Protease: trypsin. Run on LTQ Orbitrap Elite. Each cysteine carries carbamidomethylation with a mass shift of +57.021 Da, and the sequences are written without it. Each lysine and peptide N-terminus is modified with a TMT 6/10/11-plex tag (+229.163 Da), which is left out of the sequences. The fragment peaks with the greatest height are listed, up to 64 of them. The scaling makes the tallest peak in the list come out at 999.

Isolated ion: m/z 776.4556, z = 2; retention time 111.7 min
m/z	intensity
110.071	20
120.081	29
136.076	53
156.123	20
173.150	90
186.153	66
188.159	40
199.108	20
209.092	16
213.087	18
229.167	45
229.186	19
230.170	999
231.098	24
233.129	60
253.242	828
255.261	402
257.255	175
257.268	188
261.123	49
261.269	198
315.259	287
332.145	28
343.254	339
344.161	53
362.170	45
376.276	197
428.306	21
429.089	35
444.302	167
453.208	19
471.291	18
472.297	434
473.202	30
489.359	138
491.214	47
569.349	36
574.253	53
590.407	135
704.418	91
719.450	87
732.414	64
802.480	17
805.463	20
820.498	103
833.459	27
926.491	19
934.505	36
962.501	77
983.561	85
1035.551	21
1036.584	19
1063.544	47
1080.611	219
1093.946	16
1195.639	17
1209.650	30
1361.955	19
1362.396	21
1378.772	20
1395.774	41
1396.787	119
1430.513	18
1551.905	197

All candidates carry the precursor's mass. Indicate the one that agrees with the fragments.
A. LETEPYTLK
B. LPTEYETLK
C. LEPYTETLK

C
Matched b and y ions by option: 9 for A, 9 for B and 15 for C.

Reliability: 0.99
Fragment matches:
| m/z | ion |
|---|---|
| 136.076 | immonium Y |
| 230.170 | intact tag |
| 315.259 | a1 |
| 332.145 | TET internal |
| 343.254 | b1 |
| 344.161 | PYT-18 internal |
| 362.170 | PYT internal |
| 376.276 | y1 |
| 444.302 | a2 |
| 472.297 | b2 |
| 489.359 | y2 |
| 491.214 | EPYT internal |
| 569.349 | b3 |
| 590.407 | y3 |
| 704.418 | a4 |
| 719.450 | y4 |
| 732.414 | b4 |
| 802.480 | y5-18 |
| 805.463 | a5 |
| 820.498 | y5 |
| 833.459 | b5 |
| 934.505 | a6 |
| 962.501 | b6 |
| 983.561 | y6 |
| 1035.551 | a7 |
| 1063.544 | b7 |
| 1080.611 | y7 |
| 1209.650 | y8 |
| 1551.905 | precursor |